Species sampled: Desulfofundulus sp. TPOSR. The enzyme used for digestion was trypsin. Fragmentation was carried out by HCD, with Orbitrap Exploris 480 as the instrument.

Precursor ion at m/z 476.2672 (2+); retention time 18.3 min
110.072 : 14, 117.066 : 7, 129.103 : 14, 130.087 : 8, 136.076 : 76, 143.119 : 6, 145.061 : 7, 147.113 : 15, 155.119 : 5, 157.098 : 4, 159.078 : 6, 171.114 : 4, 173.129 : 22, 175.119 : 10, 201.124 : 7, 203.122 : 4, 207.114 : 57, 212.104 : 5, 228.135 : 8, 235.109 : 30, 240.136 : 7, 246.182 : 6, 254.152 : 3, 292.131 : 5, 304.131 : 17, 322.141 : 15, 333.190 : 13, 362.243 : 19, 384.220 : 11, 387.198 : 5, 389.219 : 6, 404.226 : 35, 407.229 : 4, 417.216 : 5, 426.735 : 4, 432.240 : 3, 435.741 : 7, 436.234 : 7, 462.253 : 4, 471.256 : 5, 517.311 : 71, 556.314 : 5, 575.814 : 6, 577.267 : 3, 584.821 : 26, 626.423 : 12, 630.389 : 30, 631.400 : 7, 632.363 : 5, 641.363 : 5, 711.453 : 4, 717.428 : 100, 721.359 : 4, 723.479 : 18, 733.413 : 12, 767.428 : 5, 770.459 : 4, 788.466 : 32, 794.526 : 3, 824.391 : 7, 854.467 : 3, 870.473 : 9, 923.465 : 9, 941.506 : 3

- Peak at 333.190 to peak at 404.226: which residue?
  Difference 71.036, in line with alanine (A) (residue mass 71.037).

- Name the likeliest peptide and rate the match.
  YASIIAGTR [high]

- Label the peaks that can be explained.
  175.119  y1 +R
333.190  y3 +GT
404.226  y4 +A
517.311  y5 +I
717.428  y7 +SI
788.466  y8 +A
235.109  b2 +YA
322.141  b3 +S
387.198  y4-NH3
770.459  y8-H2O
304.131  b3-H2O
417.216  b4-H2O
207.114  a2
159.078  int(AS)
173.129  int(SI-CO)
201.124  int(SI)
136.076  imm Y
Probably mixed in: GSLGGLAHTTGEVVK, charge 3, m/z 475.93; its peaks: b2 145.061, y1 147.113, y2 246.182, b7 556.314, y6 632.363, y7 733.413, y8 870.473, y9 941.506